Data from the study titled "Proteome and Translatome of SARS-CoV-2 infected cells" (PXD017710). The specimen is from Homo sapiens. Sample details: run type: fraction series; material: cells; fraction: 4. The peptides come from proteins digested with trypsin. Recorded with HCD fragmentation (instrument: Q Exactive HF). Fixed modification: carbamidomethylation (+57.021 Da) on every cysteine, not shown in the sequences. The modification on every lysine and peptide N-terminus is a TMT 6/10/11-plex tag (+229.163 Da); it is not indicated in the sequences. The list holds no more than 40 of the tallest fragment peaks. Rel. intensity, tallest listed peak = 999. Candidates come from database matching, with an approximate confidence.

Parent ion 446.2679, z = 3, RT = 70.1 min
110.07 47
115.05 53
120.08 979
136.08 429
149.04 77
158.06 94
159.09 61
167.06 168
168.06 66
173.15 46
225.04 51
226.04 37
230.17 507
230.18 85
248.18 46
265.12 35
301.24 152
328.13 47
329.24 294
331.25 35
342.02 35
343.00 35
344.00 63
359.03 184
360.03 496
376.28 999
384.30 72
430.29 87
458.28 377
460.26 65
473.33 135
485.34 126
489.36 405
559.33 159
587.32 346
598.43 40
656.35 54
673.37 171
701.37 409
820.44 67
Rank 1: VEENFLK
Posterior probability: 0.95
Theoretical neutral mass: 1335.7804 Da | Error: +1.1 ppm | Matched intensity: 64% | Source protein: PAT complex subunit CCDC47 (CCDC47, Q96A33) | Position in protein: 413-419 | Residues the ladder does not order: none
Peak assignments: 376.28 -> y1, 120.08 -> imm(F), 230.17 -> cleaved tag, 701.37 -> b4, 489.36 -> y2, 458.28 -> b2, 587.32 -> b3, 329.24 -> b1, 673.37 -> a4, 559.33 -> a3, 301.24 -> a1, 430.29 -> a2